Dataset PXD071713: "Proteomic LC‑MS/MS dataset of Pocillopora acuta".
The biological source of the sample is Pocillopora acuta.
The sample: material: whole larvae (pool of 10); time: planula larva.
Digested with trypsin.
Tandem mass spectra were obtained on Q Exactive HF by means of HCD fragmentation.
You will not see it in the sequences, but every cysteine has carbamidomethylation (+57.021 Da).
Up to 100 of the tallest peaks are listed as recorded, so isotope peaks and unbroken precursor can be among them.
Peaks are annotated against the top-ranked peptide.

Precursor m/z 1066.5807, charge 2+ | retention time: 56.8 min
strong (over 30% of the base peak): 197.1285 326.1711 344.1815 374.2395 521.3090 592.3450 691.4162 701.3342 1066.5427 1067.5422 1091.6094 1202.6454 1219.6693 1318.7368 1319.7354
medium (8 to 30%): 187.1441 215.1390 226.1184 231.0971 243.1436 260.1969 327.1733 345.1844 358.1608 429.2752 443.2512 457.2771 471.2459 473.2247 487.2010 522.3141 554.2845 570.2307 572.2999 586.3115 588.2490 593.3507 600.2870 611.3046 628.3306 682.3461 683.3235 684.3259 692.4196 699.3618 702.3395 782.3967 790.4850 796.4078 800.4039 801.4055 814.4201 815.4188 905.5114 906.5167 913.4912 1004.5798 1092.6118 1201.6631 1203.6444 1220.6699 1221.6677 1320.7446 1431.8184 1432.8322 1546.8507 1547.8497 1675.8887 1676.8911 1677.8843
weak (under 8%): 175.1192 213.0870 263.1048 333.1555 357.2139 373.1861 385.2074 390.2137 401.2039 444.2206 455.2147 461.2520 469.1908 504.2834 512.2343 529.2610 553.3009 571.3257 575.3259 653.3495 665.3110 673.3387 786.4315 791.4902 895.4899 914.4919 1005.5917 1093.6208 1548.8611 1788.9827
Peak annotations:
m/z 187.1441: a2
m/z 197.1285: b2-H2O
m/z 213.0870: internal-TE-H2O
m/z 215.1390: b2
m/z 231.0971: internal-TE
m/z 243.1436: internal-NK
m/z 260.1969: y2
m/z 326.1711: b3-H2O
m/z 327.1733: b3-H2O 13C
m/z 333.1555: internal-AFN
m/z 344.1815: b3
m/z 345.1844: b3 13C
m/z 357.2139: y3-NH3
m/z 358.1608: internal-IED
m/z 374.2395: y3
m/z 385.2074: internal-DVVA
m/z 390.2137: internal-FNK
m/z 401.2039: internal-SVDV
m/z 461.2520: internal-AFNK
m/z 471.2459: internal-IEDL
m/z 473.2247: internal-TEIE
m/z 487.2010: internal-EIED
m/z 504.2834: y4-NH3
m/z 521.3090: y4
m/z 522.3141: y4 13C
m/z 586.3115: b5
m/z 592.3450: y5
m/z 593.3507: y5 13C
m/z 673.3387: a6
m/z 683.3235: b6-H2O
m/z 684.3259: b6-H2O 13C
m/z 691.4162: y6
m/z 692.4196: y6 13C
m/z 701.3342: b6
m/z 702.3395: b6 13C
m/z 790.4850: y7
m/z 791.4902: y7 13C
m/z 796.4078: b7-H2O
m/z 814.4201: b7
m/z 815.4188: b7 13C
m/z 905.5114: y8
m/z 906.5167: y8 13C
m/z 913.4912: b8
m/z 914.4919: b8 13C
m/z 1004.5798: y9
m/z 1005.5917: y9 13C
m/z 1091.6094: y10
m/z 1092.6118: y10 13C
m/z 1093.6208: y10 13C2
m/z 1201.6631: y11-H2O
m/z 1202.6454: y11-NH3
m/z 1203.6444: y11-NH3 13C
m/z 1219.6693: y11
m/z 1220.6699: y11 13C
m/z 1221.6677: y11 13C2
m/z 1318.7368: y12
m/z 1319.7354: y12 13C
m/z 1320.7446: y12 13C2
m/z 1431.8184: y13
m/z 1432.8322: y13 13C
m/z 1546.8507: y14
m/z 1547.8497: y14 13C
m/z 1548.8611: y14 13C2
m/z 1675.8887: y15
m/z 1676.8911: y15 13C
m/z 1677.8843: y15 13C2
m/z 1788.9827: y16
Matches:
* ITEIEDLVQSVDVVAFNKL | 99%
Monoisotopic mass: 2131.1413 Da
Mass error: +2.6 ppm
Matched intensity: 74%
Bonds covered: 16 of 18
Order not shown by the fragments: I1-T2, K18-L19